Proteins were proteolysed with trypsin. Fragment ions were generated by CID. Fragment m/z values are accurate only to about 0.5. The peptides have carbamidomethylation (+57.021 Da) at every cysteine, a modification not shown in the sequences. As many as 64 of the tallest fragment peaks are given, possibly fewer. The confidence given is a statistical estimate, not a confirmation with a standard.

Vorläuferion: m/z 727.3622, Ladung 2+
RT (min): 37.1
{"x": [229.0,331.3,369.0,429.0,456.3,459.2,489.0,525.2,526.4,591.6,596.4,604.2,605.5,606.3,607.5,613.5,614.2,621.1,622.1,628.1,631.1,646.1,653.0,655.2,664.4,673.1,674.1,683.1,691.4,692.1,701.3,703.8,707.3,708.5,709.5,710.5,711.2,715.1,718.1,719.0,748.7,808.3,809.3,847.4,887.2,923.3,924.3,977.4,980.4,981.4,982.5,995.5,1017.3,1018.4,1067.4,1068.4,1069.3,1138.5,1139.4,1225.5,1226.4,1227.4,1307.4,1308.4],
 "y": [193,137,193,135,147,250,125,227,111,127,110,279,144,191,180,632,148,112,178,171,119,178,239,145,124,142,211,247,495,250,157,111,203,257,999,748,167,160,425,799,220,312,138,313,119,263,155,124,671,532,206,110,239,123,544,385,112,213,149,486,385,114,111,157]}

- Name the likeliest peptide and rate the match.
  VESASGDTTFQALK (0.99)

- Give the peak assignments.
  b2 (229.0) | y3 (331.3) | b4-H2O (369.0) | y4 (459.2) | y5 (606.3) | y12²⁺ (613.5) | b7-H2O (628.1) | b7 (646.1) | y6 (707.3) | prec-H2O²⁺ (718.1) | y7 (808.3) | y7+i (809.3) | y8 (923.3) | y8+i (924.3) | b10-H2O (977.4) | y9 (980.4) | y9+i (981.4) | b10 (995.5) | y10 (1067.4) | y10+i (1068.4) | y11 (1138.5) | y11+i (1139.4) | y12 (1225.5) | y12+i (1226.4)

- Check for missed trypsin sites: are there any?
  There are none.

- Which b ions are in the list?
  b2, b7 and b10.

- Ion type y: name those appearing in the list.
  y3, y4, y5, y6, y7, y8, y9, y10, y11 and y12.